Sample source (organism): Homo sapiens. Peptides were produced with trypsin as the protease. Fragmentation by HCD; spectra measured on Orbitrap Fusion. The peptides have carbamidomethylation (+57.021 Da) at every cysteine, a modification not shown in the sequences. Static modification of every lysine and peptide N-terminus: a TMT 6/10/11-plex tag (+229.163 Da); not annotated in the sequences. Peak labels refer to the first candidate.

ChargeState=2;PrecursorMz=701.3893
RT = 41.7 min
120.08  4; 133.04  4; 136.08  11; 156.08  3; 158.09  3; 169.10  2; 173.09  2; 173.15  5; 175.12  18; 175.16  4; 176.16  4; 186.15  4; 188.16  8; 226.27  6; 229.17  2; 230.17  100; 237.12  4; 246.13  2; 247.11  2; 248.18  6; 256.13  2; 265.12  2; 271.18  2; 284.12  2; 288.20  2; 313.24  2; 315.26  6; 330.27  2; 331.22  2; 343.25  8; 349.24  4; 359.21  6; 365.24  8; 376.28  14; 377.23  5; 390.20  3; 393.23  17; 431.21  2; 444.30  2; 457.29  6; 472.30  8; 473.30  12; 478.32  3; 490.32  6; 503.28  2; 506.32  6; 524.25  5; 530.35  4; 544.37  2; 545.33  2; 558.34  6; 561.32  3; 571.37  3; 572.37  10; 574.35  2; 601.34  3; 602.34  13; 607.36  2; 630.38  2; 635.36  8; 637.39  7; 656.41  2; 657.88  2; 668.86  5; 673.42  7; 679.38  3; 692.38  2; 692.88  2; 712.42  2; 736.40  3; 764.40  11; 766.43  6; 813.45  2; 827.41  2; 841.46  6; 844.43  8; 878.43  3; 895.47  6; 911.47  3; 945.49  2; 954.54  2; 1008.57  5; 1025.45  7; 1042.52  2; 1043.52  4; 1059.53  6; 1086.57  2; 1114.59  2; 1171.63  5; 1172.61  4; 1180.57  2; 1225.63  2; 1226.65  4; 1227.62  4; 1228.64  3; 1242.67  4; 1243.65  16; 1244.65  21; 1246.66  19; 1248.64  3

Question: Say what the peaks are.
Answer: {"y1 +R": 175.12, "y2 +I": 288.20, "y4 +LC": 561.32, "y7 +PGE": 844.43, "y8 +T": 945.49, "y9 +N": 1059.53, "b1 +L": 343.25, "b2 +N": 457.29, "b3 +T": 558.34, "b5 +PG": 712.42, "b6 +E": 841.46, "b7 +L": 954.54, "y1-NH3": 158.09, "y2-NH3": 271.18, "y3-NH3": 431.21, "y7-NH3": 827.41, "b4-H2O": 637.39, "a1": 315.26, "a3": 530.35, "prec-H2O²⁺": 692.38, "prec-NH3²⁺": 692.88, "C(cam) immonium": 133.04, "cleaved tag": 230.17}

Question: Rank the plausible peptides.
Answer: LNTPGELCIR, firm, 99%

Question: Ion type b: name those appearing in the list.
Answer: b1, b2, b3, b5, b6 and b7.

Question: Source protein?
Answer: Medium-chain acyl-CoA ligase ACSF2, mitochondrial (ACSF2, Q96CM8), residues 455 to 464.

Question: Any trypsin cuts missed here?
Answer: No missed cleavages.

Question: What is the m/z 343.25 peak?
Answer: Peak at m/z 343.25, assigned b1: the first residue (L), charge 1+.